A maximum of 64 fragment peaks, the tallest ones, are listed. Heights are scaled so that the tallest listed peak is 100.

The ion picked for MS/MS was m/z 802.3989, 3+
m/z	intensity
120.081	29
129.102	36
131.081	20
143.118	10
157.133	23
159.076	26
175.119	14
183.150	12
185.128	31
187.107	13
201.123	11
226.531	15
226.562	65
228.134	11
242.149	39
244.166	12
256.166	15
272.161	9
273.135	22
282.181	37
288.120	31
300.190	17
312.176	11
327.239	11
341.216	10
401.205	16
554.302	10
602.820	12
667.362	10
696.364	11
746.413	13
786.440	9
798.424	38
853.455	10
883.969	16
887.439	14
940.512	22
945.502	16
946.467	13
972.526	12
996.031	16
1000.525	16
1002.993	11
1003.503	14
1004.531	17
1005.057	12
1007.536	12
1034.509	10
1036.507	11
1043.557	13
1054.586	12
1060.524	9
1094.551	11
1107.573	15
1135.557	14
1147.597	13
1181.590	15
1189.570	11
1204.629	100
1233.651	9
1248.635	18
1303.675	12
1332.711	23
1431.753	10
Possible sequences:
1) SAELLESIMNKDEFPFLEHR, 0.99
Modifications: none
Theoretical neutral mass: 2404.1733 Da
Matched intensity: 23%
Cleavages seen: 10 of 19
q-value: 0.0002
Protein's organism: Fervidobacterium changbaicum
Residues the ladder does not order: S1-A2, E6-K11, D12-E13, P15-F16, L17-E18
What each peak is: y6 at 798.42; b3 at 288.12; imm F at 120.08; b2 at 159.08; a2 at 131.08; y7 at 945.50; b4 at 401.21; y16(2+) 13C at 1003.50; y1 at 175.12; y15(2+) at 946.47; y9 at 1189.57; y2 at 312.18; y16(2+) at 1002.99; y4 at 554.30

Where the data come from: Organism: Fervidobacterium changbaicum. Sample conditions: strain: CBS-1; genome: CP026721. Peptides were produced with trypsin as the protease. Acquisition was done on Orbitrap Exploris 480.